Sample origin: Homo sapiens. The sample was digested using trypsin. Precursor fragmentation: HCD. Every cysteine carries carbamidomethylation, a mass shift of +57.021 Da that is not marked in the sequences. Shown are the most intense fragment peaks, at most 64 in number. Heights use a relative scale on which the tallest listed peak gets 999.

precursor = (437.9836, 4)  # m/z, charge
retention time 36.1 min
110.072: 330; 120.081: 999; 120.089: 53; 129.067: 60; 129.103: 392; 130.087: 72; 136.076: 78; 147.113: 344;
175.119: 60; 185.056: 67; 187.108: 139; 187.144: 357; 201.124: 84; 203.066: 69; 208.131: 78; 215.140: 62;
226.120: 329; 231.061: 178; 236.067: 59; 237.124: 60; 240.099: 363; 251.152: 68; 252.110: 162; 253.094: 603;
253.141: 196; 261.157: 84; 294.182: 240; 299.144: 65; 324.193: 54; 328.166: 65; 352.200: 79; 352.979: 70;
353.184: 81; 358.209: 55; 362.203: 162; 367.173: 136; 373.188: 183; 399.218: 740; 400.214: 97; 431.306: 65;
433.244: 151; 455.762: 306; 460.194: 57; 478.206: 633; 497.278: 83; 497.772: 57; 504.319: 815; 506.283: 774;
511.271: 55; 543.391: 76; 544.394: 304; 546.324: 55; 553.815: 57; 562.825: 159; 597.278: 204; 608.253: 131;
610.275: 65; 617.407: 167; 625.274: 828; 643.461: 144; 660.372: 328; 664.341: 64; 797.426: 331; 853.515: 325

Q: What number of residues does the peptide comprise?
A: A total of 15 residues.

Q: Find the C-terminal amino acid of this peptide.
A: Lysine, K.

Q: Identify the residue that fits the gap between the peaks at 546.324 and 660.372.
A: The spacing comes out at 114.048. That corresponds to asparagine (N), residue mass 114.043.

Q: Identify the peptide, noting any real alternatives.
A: DHPQFLTLHNLATNK
Est. probability: 0.99

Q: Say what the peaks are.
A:
imm H: 110.072
imm F: 120.081
y1-18: 129.103
y1-17: 130.087
y1: 147.113
int LT-28: 187.144
int LT: 215.140
int PQ: 226.120
int LH: 251.152
int HN: 252.110
b2: 253.094
y2: 261.157
int TLH: 352.200
y3: 362.203
int PQF: 373.188
y7^2+: 399.218
y4: 433.244
y8^2+: 455.762
b4-18: 460.194
b4: 478.206
y9-18^2+: 497.278
y9-17^2+: 497.772
y9^2+: 506.283
y5: 546.324
y10-18^2+: 553.815
y10^2+: 562.825
a5: 597.278
b5-17: 608.253
b5: 625.274
y6: 660.372
y7: 797.426

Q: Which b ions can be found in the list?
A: b2, b4 and b5.

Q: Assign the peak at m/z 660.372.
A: The signal at m/z 660.372 is annotated y6: the last 6 residues (NLATNK), charge 1+.